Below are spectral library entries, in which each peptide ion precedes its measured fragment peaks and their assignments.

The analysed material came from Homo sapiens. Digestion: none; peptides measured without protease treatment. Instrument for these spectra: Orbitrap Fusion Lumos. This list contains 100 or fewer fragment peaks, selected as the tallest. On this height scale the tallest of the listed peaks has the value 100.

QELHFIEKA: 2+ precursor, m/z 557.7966
101.072=5.0 = a1
102.056=5.3 = immonium E
104.071=4.7
104.107=4.0
106.051=10.7
110.072=15.1 = immonium H
116.071=7.8
120.081=25.3 = immonium F
122.081=8.1
129.103=100.0
136.076=14.9
147.077=3.8
171.113=9.8
178.151=20.8
182.082=10.9
183.150=14.6
184.074=4.2
186.124=5.4
199.108=3.9
200.140=4.0 = y2-H2O
201.124=4.0 = y2-NH3
213.124=14.1
217.083=4.2
218.151=11.3 = y2
226.156=5.6
237.135=5.4
240.135=14.4
258.109=7.9 = b2
293.114=3.6
329.103=4.5
329.183=3.6 = y3-H2O
347.193=7.5 = y3
391.166=3.3
398.220=4.1
401.167=4.2
416.230=4.2
441.251=3.7
457.238=4.0
459.221=7.3
460.278=3.7 = y4
463.231=4.7
490.242=4.1 = b4-H2O
491.227=8.8 = b4-NH3
496.196=6.2
514.206=7.9
540.245=10.3
548.987=6.9
549.289=7.5 = prec-NH3++
549.656=9.4
549.788=20.8
551.068=8.7
560.336=9.2
561.782=7.3
572.343=8.1
619.368=11.2
619.495=16.2
619.619=11.9
637.003=9.8
637.128=12.0
638.296=13.9 = b5-NH3
692.410=10.9
697.411=9.1
697.553=8.9
697.839=7.0
707.851=12.5
722.294=13.2
726.002=7.3
744.406=10.1 = y6
750.395=6.0 = b6-H2O
751.381=10.9 = b6-NH3
751.693=5.3
768.406=5.1 = b6
790.967=4.0
795.616=3.4
802.477=4.5
806.977=3.9
810.973=3.7
814.430=3.7
820.349=4.9
830.156=7.1
843.662=3.7
857.494=5.7 = y7
879.439=7.2 = b7-H2O
880.424=22.3 = b7-NH3
885.414=7.1
897.448=12.1 = b7
903.423=4.6
943.476=4.5
1007.533=10.4 = b8-H2O
1025.546=11.2 = b8
1096.581=85.6
1113.598=56.2
1219.713=19.7
1219.961=14.9
1237.481=16.4
1276.753=23.9
1328.702=20.6
1507.888=14.8
1606.943=7.7
1644.955=11.3
ID confidence: very strong

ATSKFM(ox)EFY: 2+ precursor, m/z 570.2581
102.055=23.9 = immonium E
104.071=17.1
104.107=7.5
110.072=7.4
118.087=11.9
120.081=84.1 = immonium F
122.081=17.6
129.103=73.8
136.076=35.3 = immonium Y
145.098=18.7 = a2
155.082=6.8 = b2-H2O
165.055=22.3
173.093=24.5 = b2
178.151=36.2
182.082=72.2 = y1
184.074=14.1
187.145=7.6
189.087=9.5
195.077=11.2
199.072=6.2
201.124=6.1
205.119=21.6
213.088=14.8
215.140=8.8
217.083=9.5
231.098=24.5
241.083=41.9
246.157=26.5
246.182=9.3
259.093=17.5
319.112=54.4
329.150=16.9 = y2
335.146=6.5
352.153=9.9
359.241=21.2
370.126=8.4
405.225=8.3
406.188=6.5 = b7++
415.170=8.0
424.155=9.5 = internal FM(ox)E
429.194=22.1
432.196=38.7
437.750=6.5
454.230=7.7
460.191=7.8
465.725=11.2
476.263=11.9
488.274=7.8
497.279=13.8
506.310=26.2
520.800=7.7
552.243=8.4
561.807=9.7
563.296=8.0
617.367=8.3
621.338=19.3
622.340=48.3
628.139=6.8
639.283=21.2
680.375=61.9
682.326=12.4 = b6
692.733=10.6
693.067=12.8
699.320=8.5
705.305=27.6
709.416=7.3
733.372=15.3
744.383=6.7
747.370=9.2 = b7-CH4SO
750.381=16.6
751.325=9.0
751.384=48.3
758.357=11.9
781.402=13.2
786.352=19.8
795.320=13.3
811.368=100.0 = b7
844.404=7.8
851.427=6.0
862.414=19.0
864.410=14.5
866.443=12.4
866.491=12.2
879.424=12.7
880.427=80.1
887.402=6.7
894.438=9.9 = b8-CH4SO
894.487=52.5
903.428=11.6 = y7-CH4SO
908.404=14.0
912.430=8.1
923.487=14.8
935.448=44.5
940.427=9.4 = b8-H2O
958.437=27.5 = b8
967.426=47.8 = y7
994.485=25.6
1005.471=6.3
1022.480=32.9
1178.667=14.8
ID confidence: strong

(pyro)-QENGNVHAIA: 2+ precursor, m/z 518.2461
104.053=3.3
110.072=5.1 = immonium H
120.081=3.8
129.103=19.8
157.134=5.0
173.129=6.7
178.152=11.7
195.077=8.4
201.124=4.2
203.139=4.0 = y2
209.104=9.0 = internal HA
213.088=10.5 = a2
226.119=3.0
237.135=8.1 = internal VH
241.082=22.5 = b2
269.089=2.8
286.115=3.7 = internal NGN
294.193=11.5
308.172=9.1 = internal VHA
310.104=4.4
322.188=4.9 = internal HAI
337.115=3.6 = b3-H2O
346.184=3.0
355.126=21.3 = b3
372.658=2.9 = b7-H2O++
381.663=3.9 = b7++
393.262=10.8
403.206=3.1
408.201=4.3 = internal GNVH
411.236=15.0 = y4
412.148=14.6 = b4
422.216=4.4 = internal NVHA
442.208=2.8
442.700=3.9
443.202=4.8
450.721=4.5
464.142=6.3
479.238=12.3
481.169=10.3
490.199=3.9
491.154=4.0
500.247=16.5
507.305=5.7
509.164=11.5 = b5-NH3
510.305=14.5 = y5
526.191=8.5 = b5
529.665=7.2
538.125=5.9
539.765=9.0
559.133=6.4
564.327=10.5
566.317=6.6
569.320=9.7
569.410=6.8
570.867=11.8
571.048=11.1
571.141=10.8
575.053=6.0
575.144=6.8
576.255=6.9
577.627=6.5
591.936=7.0
592.322=8.0
593.281=7.5
603.246=14.7
623.247=5.8
624.348=10.7 = y6
625.260=12.3 = b6
626.153=4.8
635.024=5.1
644.917=5.3
661.343=4.9
664.489=4.2
678.370=13.4
681.370=24.1 = y7
689.339=3.6
691.356=5.5
706.364=5.7
721.404=2.8
728.267=3.8
733.293=3.6
734.325=3.0 = a7
745.293=37.4 = b7-NH3
750.380=5.2
757.337=5.6
762.320=48.0 = b7
778.386=4.7 = y8-NH3
795.412=6.7 = y8
798.320=3.7
799.303=7.9
805.362=10.8 = a8
815.346=13.1 = b8-H2O
816.330=36.2 = b8-NH3
818.382=2.8
833.357=100.0 = b8
901.419=6.1
918.446=4.0 = a9
929.415=12.8 = b9-NH3
935.425=5.4
946.441=30.1 = b9
ID confidence: very strong

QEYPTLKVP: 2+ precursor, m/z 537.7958
102.055=6.9 = immonium E
104.071=15.2
110.072=15.8
115.087=4.8
116.071=63.6 = y1
120.081=21.1
122.081=13.5
129.103=94.2
132.102=8.5
136.076=50.5 = immonium Y
143.118=6.9
159.092=4.4
165.055=6.7
173.092=6.1
173.129=9.9
178.153=15.1
181.098=5.4
182.082=15.3
183.150=11.3
184.074=8.7
199.108=6.2
201.087=4.8
201.124=6.7
203.103=4.4
215.140=21.6 = y2
225.099=6.5
226.156=4.4
230.114=13.2 = a2
241.082=8.9 = b2-NH3
242.187=8.1
258.109=23.8 = b2
295.166=8.8
312.193=5.8 = internal PTL
325.667=11.9
343.235=8.3 = y3
373.185=6.3
403.163=10.4 = b3-H2O
404.146=7.2 = b3-NH3
421.173=21.8 = b3
440.288=32.4 = internal PTLK
442.303=4.9 = internal TLKV
457.262=8.6
476.287=14.2
520.277=27.7
521.346=10.1
554.413=13.2
571.285=18.1
584.237=17.5
602.248=18.0 = b5-NH3
603.351=12.5
607.740=14.8
607.941=9.1
608.140=8.7
645.379=10.2
654.421=43.9 = y6
684.410=6.7
690.397=6.9
697.323=7.9
702.420=30.2
714.348=34.7 = b6-H2O
729.758=4.4
732.359=25.8 = b6
732.767=5.5
742.646=4.5
753.428=13.4
754.979=4.5
755.442=6.7
759.922=5.9
762.647=5.0
764.477=4.9
778.607=4.4
779.856=5.8
781.423=71.4
782.000=4.4
783.838=4.6
784.294=4.3
788.434=5.0
796.330=4.7
800.555=4.8
802.721=4.6
813.453=5.4
816.844=4.4
817.485=14.1 = y7
824.467=5.1
831.466=7.0
832.463=12.9 = a7
836.477=4.7
838.117=5.0
842.443=24.5 = b7-H2O
860.457=9.7 = b7
866.511=8.9
894.507=25.2
895.542=4.6
923.501=40.4
941.510=100.0 = b8-H2O
942.499=38.9 = b8-NH3
959.523=24.1 = b8
1056.573=14.3
1075.447=10.7
1215.683=17.1
ID confidence: very strong

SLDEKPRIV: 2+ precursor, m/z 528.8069
129.103=6.9
173.129=20.7 = a2
201.124=7.0 = b2
240.135=2.3
245.078=2.0 = internal DE
316.151=6.7 = b3
417.200=1.1 = a4
429.251=3.2
445.195=2.4 = b4
484.326=24.5 = y4
612.421=11.1 = y5
723.454=4.0 = y6-H2O
741.465=15.5 = y6
757.424=1.2
826.445=3.2 = b7
838.481=1.6 = y7-H2O
839.469=1.7 = y7-NH3
856.492=52.0 = y7
911.534=1.3 = a8
939.529=2.1 = b8
957.539=5.0
969.576=6.7 = y8
1038.597=3.5
1056.608=100.0 = prec
ID confidence: very strong